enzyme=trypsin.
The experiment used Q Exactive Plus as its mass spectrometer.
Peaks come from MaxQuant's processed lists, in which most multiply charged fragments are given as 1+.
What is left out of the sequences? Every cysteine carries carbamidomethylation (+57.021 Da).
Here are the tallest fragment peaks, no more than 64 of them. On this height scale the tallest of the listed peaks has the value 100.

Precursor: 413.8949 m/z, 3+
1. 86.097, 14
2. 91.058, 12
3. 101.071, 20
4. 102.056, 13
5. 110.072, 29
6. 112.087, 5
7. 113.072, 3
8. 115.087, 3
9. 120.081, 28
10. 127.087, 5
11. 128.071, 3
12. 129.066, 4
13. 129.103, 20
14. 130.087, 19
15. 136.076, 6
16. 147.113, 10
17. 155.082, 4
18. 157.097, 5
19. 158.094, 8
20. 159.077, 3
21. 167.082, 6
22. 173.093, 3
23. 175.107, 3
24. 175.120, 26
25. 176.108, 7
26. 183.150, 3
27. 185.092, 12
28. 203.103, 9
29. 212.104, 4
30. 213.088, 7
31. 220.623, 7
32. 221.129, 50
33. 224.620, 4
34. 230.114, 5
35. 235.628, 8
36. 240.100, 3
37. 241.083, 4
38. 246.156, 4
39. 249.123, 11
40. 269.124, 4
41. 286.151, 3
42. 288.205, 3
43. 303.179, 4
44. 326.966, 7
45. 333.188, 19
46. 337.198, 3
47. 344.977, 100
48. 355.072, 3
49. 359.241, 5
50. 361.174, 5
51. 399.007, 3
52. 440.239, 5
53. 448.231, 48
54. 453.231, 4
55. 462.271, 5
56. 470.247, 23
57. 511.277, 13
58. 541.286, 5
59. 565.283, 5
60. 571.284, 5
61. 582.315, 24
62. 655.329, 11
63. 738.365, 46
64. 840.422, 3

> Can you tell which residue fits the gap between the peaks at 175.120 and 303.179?
The two peaks differ by 128.059; this matches glutamine (Q), residue mass 128.059.

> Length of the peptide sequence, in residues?
Residue count: 10.

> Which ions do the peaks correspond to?
448.231 (b3), 110.072 (H immonium), 175.120 (y1), 582.315 (y5), 101.071 (Q immonium), 86.097 (L/I immonium), 511.277 (y4), 158.094 (y1-NH3), 220.623 (y3^2+), 136.076 (Y immonium), 565.283 (y5-NH3), 112.087 (R-NH3 immonium), 440.239 (y3), 303.179 (y2), 224.620 (b3^2+), 286.151 (y2-NH3)

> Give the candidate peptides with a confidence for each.
1) RYQPLAAHQR | confident

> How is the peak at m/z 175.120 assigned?
Identity of m/z 175.120: y1 - the last residue (R), charge 1+.

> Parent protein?
ATP-dependent helicase HrpB (hrpB, A0A7H8U8Z4), residues 186 to 195.

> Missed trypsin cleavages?
It contains 1, located after R1.